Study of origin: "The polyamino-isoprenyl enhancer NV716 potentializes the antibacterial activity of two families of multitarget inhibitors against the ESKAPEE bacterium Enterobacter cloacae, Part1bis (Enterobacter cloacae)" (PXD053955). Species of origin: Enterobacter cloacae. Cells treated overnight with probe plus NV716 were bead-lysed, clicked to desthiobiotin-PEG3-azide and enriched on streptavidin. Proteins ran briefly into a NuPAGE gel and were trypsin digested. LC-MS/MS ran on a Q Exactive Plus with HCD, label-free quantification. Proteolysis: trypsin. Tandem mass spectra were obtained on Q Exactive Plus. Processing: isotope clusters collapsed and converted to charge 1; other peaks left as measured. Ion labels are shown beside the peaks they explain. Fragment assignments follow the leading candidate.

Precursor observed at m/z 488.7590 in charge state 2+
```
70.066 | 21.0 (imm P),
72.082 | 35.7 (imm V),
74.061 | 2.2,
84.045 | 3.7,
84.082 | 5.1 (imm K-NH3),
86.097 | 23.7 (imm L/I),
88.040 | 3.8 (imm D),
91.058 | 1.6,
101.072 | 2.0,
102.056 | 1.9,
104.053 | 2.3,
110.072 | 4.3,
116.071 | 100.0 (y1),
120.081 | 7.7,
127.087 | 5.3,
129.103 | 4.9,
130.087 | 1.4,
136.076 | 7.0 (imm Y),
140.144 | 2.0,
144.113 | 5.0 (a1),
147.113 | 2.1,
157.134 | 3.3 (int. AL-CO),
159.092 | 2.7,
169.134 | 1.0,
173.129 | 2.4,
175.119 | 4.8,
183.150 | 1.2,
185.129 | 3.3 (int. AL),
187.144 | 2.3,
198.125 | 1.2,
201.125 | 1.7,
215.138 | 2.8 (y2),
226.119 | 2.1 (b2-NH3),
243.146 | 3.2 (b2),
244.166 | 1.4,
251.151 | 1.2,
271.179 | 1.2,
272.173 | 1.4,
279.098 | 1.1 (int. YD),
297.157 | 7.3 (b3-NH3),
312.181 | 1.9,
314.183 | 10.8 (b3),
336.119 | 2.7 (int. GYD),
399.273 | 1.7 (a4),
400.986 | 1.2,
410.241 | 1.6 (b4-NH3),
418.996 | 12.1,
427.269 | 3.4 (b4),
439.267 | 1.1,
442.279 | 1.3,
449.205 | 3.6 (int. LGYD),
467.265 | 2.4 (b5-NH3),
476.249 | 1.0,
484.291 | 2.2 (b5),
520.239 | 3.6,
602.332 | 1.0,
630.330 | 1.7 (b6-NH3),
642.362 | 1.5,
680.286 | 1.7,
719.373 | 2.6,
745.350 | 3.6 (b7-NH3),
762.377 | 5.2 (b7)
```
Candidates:
  [+43.0058]-KAALGYDVP [0.45]
  K[+43.0058]AALGYDVP [0.40]
Precursor neutral mass: 975.503 Da